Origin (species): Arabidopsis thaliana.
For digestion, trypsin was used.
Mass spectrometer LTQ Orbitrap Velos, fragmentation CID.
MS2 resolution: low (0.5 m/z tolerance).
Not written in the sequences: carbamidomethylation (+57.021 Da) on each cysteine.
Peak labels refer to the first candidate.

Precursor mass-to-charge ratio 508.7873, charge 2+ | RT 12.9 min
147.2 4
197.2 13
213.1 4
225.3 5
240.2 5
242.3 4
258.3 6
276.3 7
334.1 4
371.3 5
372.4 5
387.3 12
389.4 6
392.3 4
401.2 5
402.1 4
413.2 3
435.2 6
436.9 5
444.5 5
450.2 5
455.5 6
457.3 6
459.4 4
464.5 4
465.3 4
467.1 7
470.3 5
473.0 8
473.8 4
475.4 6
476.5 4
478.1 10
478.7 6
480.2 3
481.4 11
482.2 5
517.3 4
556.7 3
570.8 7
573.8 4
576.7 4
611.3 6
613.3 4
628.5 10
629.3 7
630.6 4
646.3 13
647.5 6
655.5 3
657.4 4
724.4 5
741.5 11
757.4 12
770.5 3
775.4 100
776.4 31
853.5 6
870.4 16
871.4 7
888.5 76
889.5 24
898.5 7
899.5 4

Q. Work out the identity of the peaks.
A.
147.2 y1
276.3 y2
389.4 y3
517.3 y4
646.3 y5
775.4 y6
888.5 y7
242.3 b2
628.5 b5
741.5 b6
870.4 b7
258.3 y2-H2O
757.4 y6-H2O
225.3 b2-NH3
611.3 b5-NH3
724.4 b6-NH3
853.5 b7-NH3
647.5 y5 iso1
776.4 y6 iso1
889.5 y7 iso1

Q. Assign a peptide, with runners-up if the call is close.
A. KIEEQLEK (probable, 90%)